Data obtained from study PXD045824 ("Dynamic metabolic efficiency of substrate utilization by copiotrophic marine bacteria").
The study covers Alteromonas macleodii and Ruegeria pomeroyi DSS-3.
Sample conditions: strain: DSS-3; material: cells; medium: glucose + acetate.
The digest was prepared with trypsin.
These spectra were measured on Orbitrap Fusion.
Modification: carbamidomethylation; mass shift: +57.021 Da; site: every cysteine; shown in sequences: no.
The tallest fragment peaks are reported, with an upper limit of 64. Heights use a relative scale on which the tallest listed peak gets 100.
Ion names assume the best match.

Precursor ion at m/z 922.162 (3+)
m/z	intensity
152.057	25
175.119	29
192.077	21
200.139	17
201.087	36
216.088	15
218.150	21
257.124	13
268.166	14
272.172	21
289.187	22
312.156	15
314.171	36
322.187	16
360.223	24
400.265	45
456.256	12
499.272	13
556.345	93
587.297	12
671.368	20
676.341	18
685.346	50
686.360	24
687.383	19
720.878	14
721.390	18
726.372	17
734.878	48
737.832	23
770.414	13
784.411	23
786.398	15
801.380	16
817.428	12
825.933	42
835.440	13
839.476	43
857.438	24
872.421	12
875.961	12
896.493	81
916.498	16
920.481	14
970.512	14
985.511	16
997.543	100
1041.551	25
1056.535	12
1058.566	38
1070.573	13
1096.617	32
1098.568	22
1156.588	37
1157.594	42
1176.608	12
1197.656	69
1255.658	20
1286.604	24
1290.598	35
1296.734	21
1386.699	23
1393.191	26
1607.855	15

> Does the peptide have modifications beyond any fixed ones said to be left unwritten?
Modifications to report: none.

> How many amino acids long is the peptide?
It contains 26 residues.

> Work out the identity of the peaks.
y1 = 175.119 | b2 = 201.087 | internal GPL = 268.166 | y2 = 272.172 | internal PDV = 312.156 | b3 = 314.171 | y3 = 400.265 | y9++ = 499.272 | b13-H2O++ = 676.341 | b13++ = 685.346 | b14-NH3++ = 726.372 | b14++ = 734.878 | b15++ = 784.411 | b8-NH3 = 817.428 | b16-H2O++ = 825.933 | y7 = 839.476 | b17-NH3++ = 875.961 | y8 = 896.493 | y17++ = 916.498 | y9 = 997.543 | b10 = 1070.573 | y10 = 1096.617 | y20++ = 1098.568 | b11 = 1157.594 | y22++ = 1176.608 | y11 = 1197.656 | y12 = 1296.734 | y15 = 1607.855

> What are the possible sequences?
EALVGVHQVHSPDVVTVTGPLNDKPR
Posterior probability: 98%

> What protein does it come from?
Purine nucleoside phosphorylase (SPO0906, Q5LUZ6, Ruegeria pomeroyi), residues 62 to 87.

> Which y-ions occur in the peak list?
y1, y2, y3, y7, y8, y9, y10, y11, y12, y15, y17, y20 and y22.